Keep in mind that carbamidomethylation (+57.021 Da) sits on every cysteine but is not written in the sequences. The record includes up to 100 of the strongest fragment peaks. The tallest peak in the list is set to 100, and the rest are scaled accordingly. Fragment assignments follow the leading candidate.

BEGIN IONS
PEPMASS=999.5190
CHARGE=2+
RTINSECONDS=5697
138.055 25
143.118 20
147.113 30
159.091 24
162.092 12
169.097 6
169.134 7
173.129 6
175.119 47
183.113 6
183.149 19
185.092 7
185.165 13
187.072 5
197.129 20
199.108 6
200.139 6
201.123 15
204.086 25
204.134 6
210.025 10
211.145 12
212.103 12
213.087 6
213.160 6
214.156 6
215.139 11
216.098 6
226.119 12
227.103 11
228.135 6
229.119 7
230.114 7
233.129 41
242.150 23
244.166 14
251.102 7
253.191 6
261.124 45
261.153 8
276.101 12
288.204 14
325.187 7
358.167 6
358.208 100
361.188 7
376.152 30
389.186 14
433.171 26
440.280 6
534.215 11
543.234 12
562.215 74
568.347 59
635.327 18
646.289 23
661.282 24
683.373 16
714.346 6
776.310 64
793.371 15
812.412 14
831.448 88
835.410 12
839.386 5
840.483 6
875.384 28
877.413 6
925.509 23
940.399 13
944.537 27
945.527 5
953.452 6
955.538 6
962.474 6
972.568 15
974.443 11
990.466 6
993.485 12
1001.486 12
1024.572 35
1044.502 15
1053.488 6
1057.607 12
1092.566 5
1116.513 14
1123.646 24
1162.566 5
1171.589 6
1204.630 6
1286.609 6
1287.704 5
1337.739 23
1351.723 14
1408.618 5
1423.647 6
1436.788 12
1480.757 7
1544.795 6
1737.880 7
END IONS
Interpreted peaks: 147.113 y1; 204.134 y2; 261.153 y3; 358.208 y4; 568.347 y6; 683.373 y7; 812.412 y8; 925.509 y9; 1024.572 y10; 1123.646 y11; 1337.739 y13; 1436.788 y14; 261.124 b2; 376.152 b3; 433.171 b4; 562.215 b5; 661.282 b6; 776.310 b7; 875.384 b8; 974.443 b9; 1737.880 b16; 162.092 a1; 233.129 a2; 183.149 int PL-CO; 185.092 int DP-CO; 185.165 int VL-CO; 187.072 int AD; 201.123 int EV-CO; 211.145 int PL; 212.103 int PGG; 213.087 int DP; 213.160 int VL; 229.119 int EV; 325.187 int LPGG
Best match: [Delta:H(2)C(2)]-YADGEVDVVVLEDPLPGGK
Match confidence: 90%
Theoretical neutral mass: 1996.9993 Da | Precursor mass error: +12.1 ppm | Backbone bonds with an ion: 16 of 18 | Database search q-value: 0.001 | Stretches of unproven order: Y1-A2, P14-L15

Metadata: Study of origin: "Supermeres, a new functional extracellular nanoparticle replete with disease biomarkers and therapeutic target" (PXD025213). The biological material was derived from Homo sapiens. The peptides result from digestion with trypsin. Note that the data were acquired on Q Exactive Plus with HCD fragmentation.